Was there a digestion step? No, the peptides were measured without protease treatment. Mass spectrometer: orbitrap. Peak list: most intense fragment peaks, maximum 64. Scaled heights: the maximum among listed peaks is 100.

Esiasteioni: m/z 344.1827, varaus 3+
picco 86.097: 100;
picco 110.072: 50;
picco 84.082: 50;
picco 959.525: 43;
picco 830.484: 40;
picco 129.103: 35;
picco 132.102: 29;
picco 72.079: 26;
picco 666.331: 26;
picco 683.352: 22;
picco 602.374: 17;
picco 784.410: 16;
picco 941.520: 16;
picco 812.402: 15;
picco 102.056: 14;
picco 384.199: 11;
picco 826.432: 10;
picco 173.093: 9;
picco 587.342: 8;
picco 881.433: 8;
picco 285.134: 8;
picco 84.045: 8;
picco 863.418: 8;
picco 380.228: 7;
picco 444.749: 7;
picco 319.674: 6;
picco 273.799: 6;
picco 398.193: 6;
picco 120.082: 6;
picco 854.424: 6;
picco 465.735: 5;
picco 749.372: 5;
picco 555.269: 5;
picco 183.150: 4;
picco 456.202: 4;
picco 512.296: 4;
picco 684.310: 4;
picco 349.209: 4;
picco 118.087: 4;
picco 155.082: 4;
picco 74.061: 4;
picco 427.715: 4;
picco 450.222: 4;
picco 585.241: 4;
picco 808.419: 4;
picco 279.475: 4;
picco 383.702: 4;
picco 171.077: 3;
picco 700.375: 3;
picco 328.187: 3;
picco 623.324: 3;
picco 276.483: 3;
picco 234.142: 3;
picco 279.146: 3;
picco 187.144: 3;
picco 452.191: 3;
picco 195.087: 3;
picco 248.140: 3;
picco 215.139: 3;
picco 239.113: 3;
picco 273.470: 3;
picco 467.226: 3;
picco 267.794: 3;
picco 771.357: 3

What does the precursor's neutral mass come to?
1029.526 Da, calculated as (m/z − 1.00728) × 3.

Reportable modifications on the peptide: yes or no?
No.

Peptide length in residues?
Length: 9 residues.

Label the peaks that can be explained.
72.079: imm. V | 84.045: imm. E-H2O | 84.082: imm. K-NH3 | 86.097: imm. L/I | 102.056: imm. E | 110.072: imm. H | 120.082: imm. F | 132.102: y1 | 195.087: HG internal | 248.140: b4-NH3++ | 285.134: FH internal | 384.199: VFH internal | 398.193: b7-NH3++ | 450.222: b8++ | 512.296: b4 | 666.331: b6-NH3 | 683.352: b6 | 784.410: a7 | 812.402: b7 | 881.433: b8-H2O

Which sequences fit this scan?
KVFHGNESL
P(correct): 95%
Competing matches: -

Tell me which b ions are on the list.
b4, b6, b7 and b8.